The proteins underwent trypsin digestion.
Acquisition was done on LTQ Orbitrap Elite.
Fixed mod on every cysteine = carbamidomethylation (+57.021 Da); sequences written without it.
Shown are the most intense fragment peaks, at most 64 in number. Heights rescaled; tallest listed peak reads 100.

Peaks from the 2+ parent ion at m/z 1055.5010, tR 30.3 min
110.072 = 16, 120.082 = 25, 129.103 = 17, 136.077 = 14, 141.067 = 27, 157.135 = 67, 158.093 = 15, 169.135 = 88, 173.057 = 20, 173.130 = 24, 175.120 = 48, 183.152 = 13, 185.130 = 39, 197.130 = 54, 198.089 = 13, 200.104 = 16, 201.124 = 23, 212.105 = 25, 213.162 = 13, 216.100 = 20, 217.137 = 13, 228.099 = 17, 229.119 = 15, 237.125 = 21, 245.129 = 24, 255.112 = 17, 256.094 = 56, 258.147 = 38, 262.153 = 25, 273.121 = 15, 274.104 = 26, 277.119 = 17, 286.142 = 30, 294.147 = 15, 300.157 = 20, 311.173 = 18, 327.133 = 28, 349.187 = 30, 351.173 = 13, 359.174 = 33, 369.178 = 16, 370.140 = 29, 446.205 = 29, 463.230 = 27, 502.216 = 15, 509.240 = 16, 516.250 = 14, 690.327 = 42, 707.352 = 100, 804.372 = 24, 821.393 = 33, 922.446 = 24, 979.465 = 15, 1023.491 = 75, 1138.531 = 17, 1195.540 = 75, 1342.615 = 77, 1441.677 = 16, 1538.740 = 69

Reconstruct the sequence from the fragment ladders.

With m/z 1055.5010 and charge 2+, the precursor has a neutral mass of 2108.987 Da.

For the y series, read from the C-terminus and start from water plus a proton (19.018):
y1 175.120: +156.102 = R
y2 262.153: +87.033 = S
y3 349.187: +87.034 = S
y4 463.230: +114.043 = N
y6 707.352: +244.122 = a gap that may be F + P, or L/I + M (this step gives no order)
y7 821.393: +114.041 = N
y8 922.446: +101.053 = T
y9 1023.491: +101.045 = T
y10 1138.531: +115.040 = D
y11 1195.540: +57.009 = G
y12 1342.615: +147.075 = F
y13 1441.677: +99.062 = V
y14 1538.740: +97.063 = P
Last y -> MH+ (whole peptide): 571.25 = a gap of unknown composition

The b ions, taken from the N-terminus, build up from a proton (1.007):
b2 185.130: +184.123 = a gap that may be A + L/I (this step gives no order)
b3 300.157: +115.027 = D

Between the cleavages of b 300.157 and y 1538.740, by the precursor mass: 272.11 = a gap of unknown composition

That gives {184.123}D{272.11}PVFGDTTN{244.122}NSSR; these steps do not settle the rest.

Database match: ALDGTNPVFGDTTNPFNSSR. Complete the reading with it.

Gap 184.123 -> AL (184.121)
Gap 272.11 -> GTN (272.112)
Gap 244.122 -> PF (244.121)
Its calculated mass is 2108.976 Da, and the precursor gives 2108.987.

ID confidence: 99%
Peaks accounted for: y6 = 707.352; int PV-CO = 169.135; y12 = 1342.615; y9 = 1023.491; y11 = 1195.540; y14 = 1538.740; a2 = 157.135; int DGT-H2O = 256.094; int PV = 197.130; y1 = 175.120; y6-NH3 = 690.327; b2 = 185.130; int NPF = 359.174; y7 = 821.393; int LDG = 286.142; y3 = 349.187; y4-NH3 = 446.205; y4 = 463.230; int DGT = 274.104; int NP = 212.105; y2 = 262.153; immonium F = 120.082; y8 = 922.446; y7-NH3 = 804.372; y2-NH3 = 245.129; int LD-CO = 201.124; int DG = 173.057; int TN = 216.100; b3 = 300.157; int NPV = 311.173; int GTN-H2O = 255.112; y10 = 1138.531; y13 = 1441.677; y1-NH3 = 158.093; int LD = 229.119; int GTN = 273.121; int PVFGD = 516.250; int TN-H2O = 198.089